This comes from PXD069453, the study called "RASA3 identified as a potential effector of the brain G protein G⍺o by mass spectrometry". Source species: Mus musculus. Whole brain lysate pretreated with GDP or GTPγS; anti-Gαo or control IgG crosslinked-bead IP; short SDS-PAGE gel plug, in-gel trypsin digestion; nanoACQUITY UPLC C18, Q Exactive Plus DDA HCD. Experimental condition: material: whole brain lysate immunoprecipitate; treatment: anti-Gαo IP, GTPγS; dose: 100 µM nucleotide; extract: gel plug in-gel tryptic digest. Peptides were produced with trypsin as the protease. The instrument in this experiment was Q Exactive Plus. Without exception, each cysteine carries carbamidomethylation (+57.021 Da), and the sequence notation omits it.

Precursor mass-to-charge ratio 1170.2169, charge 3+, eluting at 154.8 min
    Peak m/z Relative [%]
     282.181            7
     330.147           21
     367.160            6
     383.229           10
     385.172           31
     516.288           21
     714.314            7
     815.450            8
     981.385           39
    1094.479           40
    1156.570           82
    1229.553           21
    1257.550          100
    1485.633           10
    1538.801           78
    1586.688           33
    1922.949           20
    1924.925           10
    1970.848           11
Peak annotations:
y5: 516.288
y7 +WL: 815.450
y10 +PDE: 1156.570
y14: 1538.801
y18: 1922.949
b8: 981.385
b9 +I: 1094.479
b10 +Y: 1257.550
b12 +PM: 1485.633
b13 +T: 1586.688
b17: 1970.848
a10: 1229.553
internal PAL: 282.181
internal PMT: 330.147
internal PALT: 383.229
internal PGTE: 385.172
Best match: RSDSYQEDIYPMTPGTEPALTPDEWLGGINR (90%)
Molecular formula: C153H230N40O53S | Monoisotopic mass: 3507.6253 Da | Error: +1.0 ppm | Bonds covered: 9 of 30 | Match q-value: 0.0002 | Protein match: Coronin-2B (Coro2b, Q8BH44) | Protein's organism: Mus musculus | Order taken from the database: R1-D8, P11-M12, P14-E17, P18-T21, P22-E24, W25-L26, G27-R31